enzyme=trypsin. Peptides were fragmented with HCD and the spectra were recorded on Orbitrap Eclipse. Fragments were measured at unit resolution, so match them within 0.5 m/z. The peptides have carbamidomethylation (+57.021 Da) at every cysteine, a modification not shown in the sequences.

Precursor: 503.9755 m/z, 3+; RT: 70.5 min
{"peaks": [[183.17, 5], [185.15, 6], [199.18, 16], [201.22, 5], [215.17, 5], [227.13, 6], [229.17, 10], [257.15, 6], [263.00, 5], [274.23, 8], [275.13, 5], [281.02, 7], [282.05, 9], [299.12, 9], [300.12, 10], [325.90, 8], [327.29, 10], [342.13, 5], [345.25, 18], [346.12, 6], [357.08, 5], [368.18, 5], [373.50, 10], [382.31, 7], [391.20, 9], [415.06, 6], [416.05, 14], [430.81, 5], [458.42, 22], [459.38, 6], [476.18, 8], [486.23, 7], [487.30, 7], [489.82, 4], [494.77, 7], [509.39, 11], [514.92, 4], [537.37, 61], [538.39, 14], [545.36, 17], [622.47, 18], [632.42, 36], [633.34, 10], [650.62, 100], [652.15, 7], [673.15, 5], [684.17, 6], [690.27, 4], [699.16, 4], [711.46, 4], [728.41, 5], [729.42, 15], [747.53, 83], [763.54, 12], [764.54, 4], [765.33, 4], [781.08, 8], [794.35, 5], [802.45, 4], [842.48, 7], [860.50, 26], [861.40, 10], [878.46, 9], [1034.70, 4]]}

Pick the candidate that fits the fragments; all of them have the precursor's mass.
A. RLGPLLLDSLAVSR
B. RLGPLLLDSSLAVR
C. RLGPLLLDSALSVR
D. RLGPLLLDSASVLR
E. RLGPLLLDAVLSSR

RLGPLLLDSSLAVR, choice B. The matched b and y ions number 13 for A, 17 for B, 14 for C, 13 for D and 13 for E.

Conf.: 99%
Fragment matches:
650.62 b6
747.53 y7
537.37 b5
632.42 y6
860.50 y8
458.42 y4
345.25 y3
622.47 a6
545.36 y5
729.42 y7-H2O
538.39 b5 iso1
763.54 b7
509.39 a5
861.40 y8 iso1
373.50 b7-H2O++
633.34 y6 iso1
327.29 b3
878.46 b8
274.23 y2
325.90 b6++
382.31 b7++
842.48 y8-H2O
257.15 y2-NH3
459.38 y4 iso1
764.54 b7 iso1